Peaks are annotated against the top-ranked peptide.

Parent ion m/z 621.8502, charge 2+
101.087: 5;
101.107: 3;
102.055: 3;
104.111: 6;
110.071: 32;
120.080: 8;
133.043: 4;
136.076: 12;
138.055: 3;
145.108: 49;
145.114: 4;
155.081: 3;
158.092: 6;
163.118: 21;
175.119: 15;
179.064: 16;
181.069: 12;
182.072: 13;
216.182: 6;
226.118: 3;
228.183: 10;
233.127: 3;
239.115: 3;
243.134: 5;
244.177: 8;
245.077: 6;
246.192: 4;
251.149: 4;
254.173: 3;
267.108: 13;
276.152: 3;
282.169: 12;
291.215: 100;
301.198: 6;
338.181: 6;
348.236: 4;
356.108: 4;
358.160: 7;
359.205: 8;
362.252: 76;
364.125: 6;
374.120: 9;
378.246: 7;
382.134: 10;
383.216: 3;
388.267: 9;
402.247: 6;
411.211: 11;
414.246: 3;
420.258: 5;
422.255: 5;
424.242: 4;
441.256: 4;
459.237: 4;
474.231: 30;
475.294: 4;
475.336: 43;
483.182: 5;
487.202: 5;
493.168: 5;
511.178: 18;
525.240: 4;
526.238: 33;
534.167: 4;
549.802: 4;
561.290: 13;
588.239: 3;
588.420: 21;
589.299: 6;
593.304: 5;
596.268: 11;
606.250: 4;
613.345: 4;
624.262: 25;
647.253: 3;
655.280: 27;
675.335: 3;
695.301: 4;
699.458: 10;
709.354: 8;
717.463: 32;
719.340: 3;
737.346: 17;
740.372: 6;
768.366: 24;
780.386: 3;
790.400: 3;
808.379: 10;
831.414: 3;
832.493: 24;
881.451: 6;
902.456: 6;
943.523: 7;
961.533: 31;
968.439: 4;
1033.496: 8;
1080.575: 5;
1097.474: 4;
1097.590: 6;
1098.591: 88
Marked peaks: {"y1": 291.215, "y2": 362.252, "y3": 475.336, "y4": 588.420, "y5": 717.463, "y6": 832.493, "y7": 961.533, "b1": 282.169, "b2": 411.211, "b3": 526.238, "b4": 655.280, "b5": 768.366, "b6": 881.451, "y5-H2O": 699.458, "y7-H2O": 943.523, "a1": 254.173, "a2": 383.216, "a5": 740.372, "int(EL)": 243.134, "int(ED)": 245.077, "int(EDE-H2O)": 356.108, "int(DEL)": 358.160, "int(EDE)": 374.120, "int(EDEL)": 487.202, "imm(E)": 102.055, "imm(H)": 110.071, "cleaved tag": 145.108}
ID: (itraq4)-HEDELLAK(itraq4)
Estimated confidence: 99%
Competing matches: none found
Modified residues: an iTRAQ 4-plex tag on the N-terminus and an iTRAQ 4-plex tag on K8
Molecular formula: C49[13C]6H91N13[15N]2O17
Theoretical neutral mass: 1241.6859 Da
Explained intensity: 50%
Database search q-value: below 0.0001
Protein match: Myosin-9 (Myh9, Q8VDD5)
Taxon: Mus musculus
Precursor neutral mass: 1241.686 Da
Residues the ladder does not order: none

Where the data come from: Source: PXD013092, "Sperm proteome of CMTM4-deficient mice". The material is from Mus musculus. Experimental condition: material: sperm; itraq mix: Cmtm4 knockout and wild type. The digest was prepared with trypsin. Recorded on Q Exactive.